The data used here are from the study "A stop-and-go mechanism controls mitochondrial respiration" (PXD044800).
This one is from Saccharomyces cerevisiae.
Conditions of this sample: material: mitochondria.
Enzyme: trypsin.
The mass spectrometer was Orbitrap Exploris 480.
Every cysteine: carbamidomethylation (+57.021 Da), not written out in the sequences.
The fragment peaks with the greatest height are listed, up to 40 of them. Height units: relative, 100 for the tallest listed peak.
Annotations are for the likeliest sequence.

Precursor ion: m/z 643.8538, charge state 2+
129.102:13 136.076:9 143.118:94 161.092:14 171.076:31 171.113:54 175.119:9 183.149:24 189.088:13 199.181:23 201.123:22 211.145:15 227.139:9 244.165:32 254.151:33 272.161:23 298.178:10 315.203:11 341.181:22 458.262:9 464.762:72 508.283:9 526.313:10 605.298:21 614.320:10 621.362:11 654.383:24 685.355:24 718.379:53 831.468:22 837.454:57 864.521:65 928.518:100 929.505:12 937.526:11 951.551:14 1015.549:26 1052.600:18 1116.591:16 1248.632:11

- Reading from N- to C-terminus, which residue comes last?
  That is lysine (K).

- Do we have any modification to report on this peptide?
  Yes, namely oxidation on M8 and methylation on E9.

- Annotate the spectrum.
  * 129.102 = y1-H2O
* 143.118 = a2
* 161.092 = internal-TS-CO
* 171.076 = internal-TS-H2O
* 171.113 = b2
* 183.149 = internal-PI-CO
* 189.088 = internal-TS
* 211.145 = internal-PI
* 227.139 = y2-NH3
* 244.165 = y2
* 254.151 = b3-H2O
* 272.161 = b3
* 298.178 = y3-NH3
* 315.203 = y3
* 341.181 = b4-H2O
* 458.262 = y4
* 464.762 = y8^2
* 508.283 = y9^2
* 605.298 = y5
* 614.320 = internal-PILM[Oxidation]E[Methyl]
* 654.383 = y6-CH4SO
* 685.355 = internal-PILM[Oxidation]E[Methyl]A
* 718.379 = y6
* 831.468 = y7
* 864.521 = y8-CH4SO
* 928.518 = y8
* 951.551 = y9-CH4SO
* 1015.549 = y9
* 1052.600 = y10-CH4SO
* 1116.591 = y10

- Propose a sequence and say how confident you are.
  GITSPILM[Oxidation]E[Methyl]APK
ID confidence: probable, 90%
Other candidates: nothing close

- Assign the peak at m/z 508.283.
  The peak at m/z 508.283 is the ion y9^2, which here means the last 9 residues (SPILMEAPK), charge 2+.

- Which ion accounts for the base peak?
  Ion: y8. m/z: 928.518. Corresponds to the last 8 residues (PILMEAPK), charge 1+.